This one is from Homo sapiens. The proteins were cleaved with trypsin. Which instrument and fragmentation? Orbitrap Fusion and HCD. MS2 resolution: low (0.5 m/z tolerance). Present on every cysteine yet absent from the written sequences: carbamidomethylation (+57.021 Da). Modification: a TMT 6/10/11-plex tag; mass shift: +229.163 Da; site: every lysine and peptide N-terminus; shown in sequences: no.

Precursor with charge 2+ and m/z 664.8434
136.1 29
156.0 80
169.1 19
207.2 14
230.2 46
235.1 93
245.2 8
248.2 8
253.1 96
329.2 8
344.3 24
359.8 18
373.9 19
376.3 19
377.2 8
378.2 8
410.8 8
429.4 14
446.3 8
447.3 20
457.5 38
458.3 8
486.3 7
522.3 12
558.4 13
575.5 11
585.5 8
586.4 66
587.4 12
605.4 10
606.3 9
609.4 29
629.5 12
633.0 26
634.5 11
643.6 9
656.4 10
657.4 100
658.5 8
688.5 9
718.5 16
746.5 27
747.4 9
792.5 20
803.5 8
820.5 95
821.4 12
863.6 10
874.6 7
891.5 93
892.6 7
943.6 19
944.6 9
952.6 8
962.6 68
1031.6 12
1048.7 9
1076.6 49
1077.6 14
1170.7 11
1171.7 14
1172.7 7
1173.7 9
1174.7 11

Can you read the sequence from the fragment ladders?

The precursor is at m/z 664.8434, its charge is 2+, and its neutral mass is 1327.672 Da.

In the b series, reading runs from the N-terminus and begins at a proton (1.007):
b1 344.3: +343.3 = N with the terminal +229.16
b2 457.5: +113.2 = L/I
b3 586.4: +128.9 = E
b4 657.4: +71.0 = A
b5 820.5: +163.1 = Y
b6 891.5: +71.0 = A
b7 962.6: +71.1 = A
b8 1076.6: +114.0 = N
b9 1173.7: +97.1 = P
Delta (MH+ - H2O - last b): 137.0 = H

The matched peptide reads NLEAYAANPH and has a calculated mass of 1327.672 Da. Caveat: nothing in these steps tells L from I.

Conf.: 99%
Assignments: y1 = 156.0 | y2 = 253.1 | b1 = 344.3 | b2 = 457.5 | b3 = 586.4 | b4 = 657.4 | b5 = 820.5 | b6 = 891.5 | b7 = 962.6 | b8 = 1076.6 | b9 = 1173.7 | y2-H2O = 235.1 | b5-NH3 = 803.5 | b6-NH3 = 874.6 | a2 = 429.4 | a3 = 558.4 | a4 = 629.5 | a5 = 792.5 | a6 = 863.6 | imm. Y = 136.1 | b3 isotope = 587.4 | b4 isotope = 658.5 | b5 isotope = 821.4 | b6 isotope = 892.6 | b8 isotope = 1077.6